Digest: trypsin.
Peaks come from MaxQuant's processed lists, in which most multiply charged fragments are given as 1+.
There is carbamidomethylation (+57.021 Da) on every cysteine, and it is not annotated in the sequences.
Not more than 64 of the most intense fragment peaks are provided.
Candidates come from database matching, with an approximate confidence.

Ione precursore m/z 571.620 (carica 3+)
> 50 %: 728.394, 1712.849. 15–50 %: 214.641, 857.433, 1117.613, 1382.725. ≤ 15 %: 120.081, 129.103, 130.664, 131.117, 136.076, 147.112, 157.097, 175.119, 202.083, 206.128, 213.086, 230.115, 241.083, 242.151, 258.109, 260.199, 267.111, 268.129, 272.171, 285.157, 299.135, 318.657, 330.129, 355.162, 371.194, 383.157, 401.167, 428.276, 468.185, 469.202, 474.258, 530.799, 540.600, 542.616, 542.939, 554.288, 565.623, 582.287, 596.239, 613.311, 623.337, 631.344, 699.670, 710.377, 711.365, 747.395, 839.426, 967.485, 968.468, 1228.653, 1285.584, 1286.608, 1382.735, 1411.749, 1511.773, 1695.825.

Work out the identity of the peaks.
| m/z | ion |
|---|---|
| 175.119 | y1 +R |
| 428.276 | y3 +PR |
| 214.641 | y3++ |
| 474.258 | y8++ |
| 530.799 | y9++ +I |
| 1117.613 | y10 +G |
| 623.337 | y11++ +Q |
| 1382.725 | y12 +H |
| 1511.773 | y13 +E |
| 202.083 | b2 +SN |
| 468.185 | b4 +EH |
| 596.239 | b5 +Q |
| 1285.584 | b12 |
| 206.128 | y3-NH3++ |
| 613.311 | y5-NH3 |
| 1228.653 | y11-NH3 |
| 565.623 | parent-H2O+++ |
| 1712.849 | parent |
| 120.081 | Imm-F |

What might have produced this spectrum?
SNEHQGIGFLSDPRR
Confidence: 0.99

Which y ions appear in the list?
y1, y3, y8, y9, y10, y11, y12 and y13.

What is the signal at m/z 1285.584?
m/z 1285.584 is assigned as b12, that is, the first 12 residues (SNEHQGIGFLSD), charge 1+.

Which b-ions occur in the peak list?
b2, b4, b5 and b12.

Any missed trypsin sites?
The missed-cleavage count is 1, with no cut after R14.